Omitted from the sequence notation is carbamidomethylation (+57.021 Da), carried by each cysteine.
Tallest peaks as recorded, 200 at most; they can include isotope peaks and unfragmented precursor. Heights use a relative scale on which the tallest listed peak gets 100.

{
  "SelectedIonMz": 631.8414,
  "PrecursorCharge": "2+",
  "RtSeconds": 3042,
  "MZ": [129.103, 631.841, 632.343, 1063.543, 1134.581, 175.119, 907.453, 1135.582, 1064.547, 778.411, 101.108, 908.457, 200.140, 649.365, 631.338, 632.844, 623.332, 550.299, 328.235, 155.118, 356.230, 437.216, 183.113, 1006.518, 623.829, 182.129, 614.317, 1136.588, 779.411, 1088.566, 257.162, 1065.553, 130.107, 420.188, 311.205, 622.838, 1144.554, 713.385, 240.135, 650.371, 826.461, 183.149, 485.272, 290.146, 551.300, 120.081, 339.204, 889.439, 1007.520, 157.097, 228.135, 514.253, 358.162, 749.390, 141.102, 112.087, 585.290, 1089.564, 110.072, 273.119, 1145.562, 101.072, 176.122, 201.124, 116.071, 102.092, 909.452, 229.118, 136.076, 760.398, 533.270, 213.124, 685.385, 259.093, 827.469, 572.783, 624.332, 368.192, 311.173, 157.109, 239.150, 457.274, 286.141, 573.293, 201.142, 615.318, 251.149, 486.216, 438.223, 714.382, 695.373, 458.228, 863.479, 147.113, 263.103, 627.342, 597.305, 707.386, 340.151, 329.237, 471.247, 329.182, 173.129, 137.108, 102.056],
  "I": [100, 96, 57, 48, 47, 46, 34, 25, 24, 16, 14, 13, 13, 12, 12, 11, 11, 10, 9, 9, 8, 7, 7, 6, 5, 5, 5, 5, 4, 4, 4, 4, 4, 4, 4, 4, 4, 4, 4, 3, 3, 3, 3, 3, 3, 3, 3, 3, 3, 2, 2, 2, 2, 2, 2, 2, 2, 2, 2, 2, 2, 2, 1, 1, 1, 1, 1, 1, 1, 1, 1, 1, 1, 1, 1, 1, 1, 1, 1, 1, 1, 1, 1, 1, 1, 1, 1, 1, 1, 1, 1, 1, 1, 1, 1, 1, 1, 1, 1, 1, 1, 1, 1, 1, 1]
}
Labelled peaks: 175.119 (y1 +R), 290.146 (y2 +D), 437.216 (y3 +F), 550.299 (y4 +I), 649.365 (y5 +V), 778.411 (y6 +E), 907.453 (y7 +E), 1006.518 (y8 +V), 1063.543 (y9 +G), 1134.581 (y10 +A), 200.140 (b2 +KA), 257.162 (b3 +G), 356.230 (b4 +V), 485.272 (b5 +E), 614.317 (b6 +E), 713.385 (b7 +V), 826.461 (b8 +I), 1088.566 (b10 +FD), 157.109 (y1-H2O), 273.119 (y2-NH3), 420.188 (y3-NH3), 533.270 (y4-NH3), 760.398 (y6-H2O), 889.439 (y7-H2O), 182.129 (b2-H2O), 183.113 (b2-NH3), 239.150 (b3-H2O), 240.135 (b3-NH3), 339.204 (b4-NH3), 695.373 (b7-H2O), 101.108 (a1), 328.235 (a4), 457.274 (a5), 685.385 (a7), 622.838 (parent-H2O²⁺), 623.332 (parent-NH3²⁺), 631.841 (parent²⁺), 129.103 (int(GV-CO)), 157.097 (int(GV)), 201.124 (int(VE-CO)), 228.135 (int(AGV)), 229.118 (int(VE)), 259.093 (int(EE)), 263.103 (int(FD)), 286.141 (int(GVE)), 340.151 (int(VEE-H2O)), 358.162 (int(VEE)), 471.247 (int(EEVI)), 102.056 (Imm-E), 112.087 (Imm-R-NH3), 120.081 (Imm-F), 130.107 (int(GV-CO) isotope), 176.122 (y1 isotope), 201.142 (b2 isotope), 329.237 (a4 isotope), 438.223 (y3 isotope), 551.300 (y4 isotope), 615.318 (b6 isotope), 623.829 (parent-NH3²⁺ isotope), 624.332 (parent-NH3²⁺ 2nd isotope), 632.343 (parent²⁺ isotope), 632.844 (parent²⁺ 2nd isotope), 650.371 (y5 isotope), 714.382 (b7 isotope), 779.411 (y6 isotope), 827.469 (b8 isotope), 908.457 (y7 isotope), 909.452 (y7 2nd isotope), 1007.520 (y8 isotope), 1064.547 (y9 isotope), 1065.553 (y9 2nd isotope), 1089.564 (b10 isotope), 1135.582 (y10 isotope), 1136.588 (y10 2nd isotope)
Best hit: KAGVEEVIFDR 0.99
Precursor mass error: +1.3 ppm | Protein match: Large ribosomal subunit protein uL18 (rplR, A1B043) | Organism: Paracoccus denitrificans | Observed mass: 1261.668 Da | Order not fixed by the main ion series: none

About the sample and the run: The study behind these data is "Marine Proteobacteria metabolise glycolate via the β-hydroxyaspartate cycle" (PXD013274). Taxon: Paracoccus denitrificans PD1222. Experimental condition: strain: PD1222; material: cells; time: mid-exponential phase; extract: SDS lysate, tryptic peptides (SP3). The digest was prepared with trypsin. The mass spectrometer was Q Exactive.